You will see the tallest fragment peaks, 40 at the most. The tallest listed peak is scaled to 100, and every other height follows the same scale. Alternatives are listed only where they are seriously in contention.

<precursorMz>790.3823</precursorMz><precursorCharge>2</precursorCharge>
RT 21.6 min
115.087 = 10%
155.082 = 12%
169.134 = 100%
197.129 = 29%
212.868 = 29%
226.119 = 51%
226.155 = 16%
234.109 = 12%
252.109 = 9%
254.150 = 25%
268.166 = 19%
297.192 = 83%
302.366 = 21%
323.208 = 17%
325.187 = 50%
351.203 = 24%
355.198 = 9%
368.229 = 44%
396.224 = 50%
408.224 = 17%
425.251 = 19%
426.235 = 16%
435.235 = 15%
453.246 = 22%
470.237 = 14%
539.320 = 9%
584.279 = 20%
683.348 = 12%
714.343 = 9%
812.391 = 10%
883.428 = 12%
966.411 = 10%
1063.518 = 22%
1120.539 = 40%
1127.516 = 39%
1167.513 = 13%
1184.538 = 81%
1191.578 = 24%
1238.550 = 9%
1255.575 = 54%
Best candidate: AGPVAGPM(ox)AEVNHNSL [confident, 99%]
Modifications: oxidation on M8 | Mass error: +2.5 ppm | Explained intensity: 81% | Cleavages seen: 9 of 15 | Termini: one end was not made by the enzyme | Order not shown by the fragments: A1-P3, P7-M8, H13-L16
Ion assignments:
115.087 = 10% <unknown>
155.082 = 12% <int GP>
169.134 = 100% <int PV-CO>
197.129 = 29% <int PV>
212.868 = 29% <unknown>
226.119 = 51% <b3>
226.155 = 16% <unknown>
234.109 = 12% <unknown>
252.109 = 9% <int NH>
254.150 = 25% <int GPV>
268.166 = 19% <int PVA>
297.192 = 83% <a4>
302.366 = 21% <unknown>
323.208 = 17% <unknown>
325.187 = 50% <b4>
351.203 = 24% <unknown>
355.198 = 9% <unknown>
368.229 = 44% <a5>
396.224 = 50% <b5>
408.224 = 17% <unknown>
425.251 = 19% <a6>
426.235 = 16% <unknown>
435.235 = 15% <b6-H2O>
453.246 = 22% <b6>
470.237 = 14% <y4>
539.320 = 9% <unknown>
584.279 = 20% <y5>
683.348 = 12% <y6>
714.343 = 9% <unknown>
812.391 = 10% <y7>
883.428 = 12% <y8>
966.411 = 10% <unknown>
1063.518 = 22% <y10-CH4SO>
1120.539 = 40% <y11-CH4SO>
1127.516 = 39% <y10>
1167.513 = 13% <y11-NH3>
1184.538 = 81% <y11>
1191.578 = 24% <y12-CH4SO>
1238.550 = 9% <y12-NH3>
1255.575 = 54% <y12>

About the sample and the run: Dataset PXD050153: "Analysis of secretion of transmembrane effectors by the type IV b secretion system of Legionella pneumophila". Species: Legionella pneumophila. Proteolytic enzyme: trypsin. Fragment spectra were generated by HCD and measured on Q Exactive.